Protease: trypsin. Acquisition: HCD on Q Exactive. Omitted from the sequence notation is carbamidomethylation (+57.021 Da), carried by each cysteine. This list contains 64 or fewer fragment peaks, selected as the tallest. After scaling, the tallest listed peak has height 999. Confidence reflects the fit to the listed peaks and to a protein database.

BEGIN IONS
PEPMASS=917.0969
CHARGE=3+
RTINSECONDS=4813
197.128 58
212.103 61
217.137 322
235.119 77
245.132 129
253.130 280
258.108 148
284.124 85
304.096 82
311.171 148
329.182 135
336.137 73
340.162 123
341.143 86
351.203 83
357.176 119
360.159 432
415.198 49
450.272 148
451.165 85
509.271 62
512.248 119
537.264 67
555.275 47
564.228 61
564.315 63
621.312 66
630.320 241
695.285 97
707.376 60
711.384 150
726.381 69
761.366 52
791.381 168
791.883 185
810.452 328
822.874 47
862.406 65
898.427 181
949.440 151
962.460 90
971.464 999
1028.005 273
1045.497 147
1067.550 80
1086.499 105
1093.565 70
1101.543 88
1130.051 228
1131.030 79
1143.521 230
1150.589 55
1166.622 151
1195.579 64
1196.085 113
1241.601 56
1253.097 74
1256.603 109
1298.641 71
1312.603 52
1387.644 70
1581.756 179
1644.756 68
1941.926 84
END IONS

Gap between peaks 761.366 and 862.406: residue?
The two peaks differ by 101.040; this matches threonine (T), residue mass 101.048.

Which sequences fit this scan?
MLDMGFLPTVEQMLGHSTMPATGER (confidence 0.99)

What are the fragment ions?
630.320 y6, 761.366 y7, 862.406 y8, 949.440 y9, 1086.499 y10, 1143.521 y11, 1256.603 y12, 1387.644 y13, 1644.756 y15, 822.874 y15^2, 1941.926 y18, 971.464 y18^2, 1028.005 y19^2, 1101.543 y20^2, 1130.051 y21^2, 1195.579 y22^2, 1253.097 y23^2, 245.132 b2, 360.159 b3, 695.285 b6, 962.460 y18-H2O^2, 217.137 a2, 258.108 int EQ, 304.096 int DMG, 336.137 int MGF, 357.176 int VEQ, 451.165 int DMGF, 555.275 int PTVEQ, 1196.085 y22^2 M+1

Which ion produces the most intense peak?
The peak at m/z 971.464 is y18^2: the last 18 residues (PTVEQMLGHSTMPATGER), charge 2+.

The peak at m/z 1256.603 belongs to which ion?
The peak at m/z 1256.603 is the ion y12, which here means the last 12 residues (LGHSTMPATGER), charge 1+.

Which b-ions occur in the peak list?
b2, b3 and b6.

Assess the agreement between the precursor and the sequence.
Referenced to the computed m/z of 917.0987, the error is -2.0 ppm.